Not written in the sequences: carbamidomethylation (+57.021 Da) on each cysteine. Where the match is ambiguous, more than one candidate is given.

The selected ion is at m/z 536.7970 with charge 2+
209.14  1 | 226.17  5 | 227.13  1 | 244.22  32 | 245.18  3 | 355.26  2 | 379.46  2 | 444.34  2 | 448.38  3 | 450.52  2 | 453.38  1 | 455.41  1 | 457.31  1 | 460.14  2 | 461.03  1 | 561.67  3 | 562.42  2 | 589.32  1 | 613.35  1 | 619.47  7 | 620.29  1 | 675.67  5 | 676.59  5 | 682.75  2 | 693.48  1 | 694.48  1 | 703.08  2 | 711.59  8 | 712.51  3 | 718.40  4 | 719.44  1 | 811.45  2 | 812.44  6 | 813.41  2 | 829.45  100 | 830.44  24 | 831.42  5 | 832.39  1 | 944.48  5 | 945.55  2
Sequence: KLIEETDPK
P(correct): 0.99
Formula: C47H81N11O17
Theoretical neutral mass: 1071.5812 Da
Mass error: -1.6 ppm
Matched intensity: 73%
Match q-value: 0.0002
Protein match: Phosphoenolpyruvate synthase (B9G79_03615, A0A1Z3N5G4)
Residues: 568-576
Organism: Bdellovibrio bacteriovorus
Measured neutral mass: 1071.579 Da
Fragment assignments: 244.22: y2+, 460.14: y4+, 718.40: y6+, 944.48: y8+, 355.26: b3+, 613.35: b5+, 829.45: b7+, 226.17: y2-H2O+, 811.45: b7-H2O+, 812.44: b7-NH3+, 719.44: y6+ isotope, 830.44: b7+ isotope, 945.55: y8+ isotope

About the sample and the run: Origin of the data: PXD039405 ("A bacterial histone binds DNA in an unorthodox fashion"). The peptides come from proteins digested with trypsin. Peptide fragmentation: CID. Fragment masses are of low resolution, good to about 0.5 m/z.